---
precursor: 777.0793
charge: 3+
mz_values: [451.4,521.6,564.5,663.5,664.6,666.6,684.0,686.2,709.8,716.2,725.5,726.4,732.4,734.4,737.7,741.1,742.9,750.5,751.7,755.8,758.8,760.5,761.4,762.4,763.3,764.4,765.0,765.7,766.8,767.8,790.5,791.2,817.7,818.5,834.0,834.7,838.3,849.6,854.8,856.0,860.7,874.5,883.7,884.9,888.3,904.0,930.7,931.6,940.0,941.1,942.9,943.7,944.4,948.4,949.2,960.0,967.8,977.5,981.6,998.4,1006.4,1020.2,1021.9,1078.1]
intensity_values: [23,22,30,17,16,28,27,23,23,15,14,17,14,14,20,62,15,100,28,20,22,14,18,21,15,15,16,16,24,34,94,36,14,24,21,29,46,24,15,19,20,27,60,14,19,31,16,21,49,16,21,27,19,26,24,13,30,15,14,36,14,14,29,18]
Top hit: GFIEDVTHVPEQQVSVIYLR
Reliability: secure, 99%
PTMs: none | Calculated mass: 2328.2114 Da | Error: +2.0 ppm | Share of listed intensity explained: 40% | Cleavages seen: 11 of 19 | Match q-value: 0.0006 | Protein: Meteorin-like protein (Metrnl, Q8VE43) | Protein positions: 209-228 | Taxon: Mus musculus | Order not shown by the fragments: G1-T7, P10-Q12
Peak identities: 750.5 (y6); 790.5 (b14++); 741.1 (b13++); 883.7 (b16++); 940.0 (b17++); 998.4 (b9); 564.5 (y4); 1021.9 (b18++); 666.6 (y11++); 849.6 (y7); 451.4 (y3); 762.4 (b7); 834.0 (b15++); 1078.1 (b19++); 663.5 (y5); 977.5 (y8); 716.2 (y12++)

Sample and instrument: Taxonomy: Mus musculus. The sample: run type: fraction series; material: bone marrow-derived macrophage conditioned medium; medium: serum-free medium; time: 24 hours culture; extract: SDS-PAGE gel slices, in-gel trypsin digest. Protease used: trypsin. For these measurements the instrument was LTQ Orbitrap. Fragment tolerance: 0.5 m/z.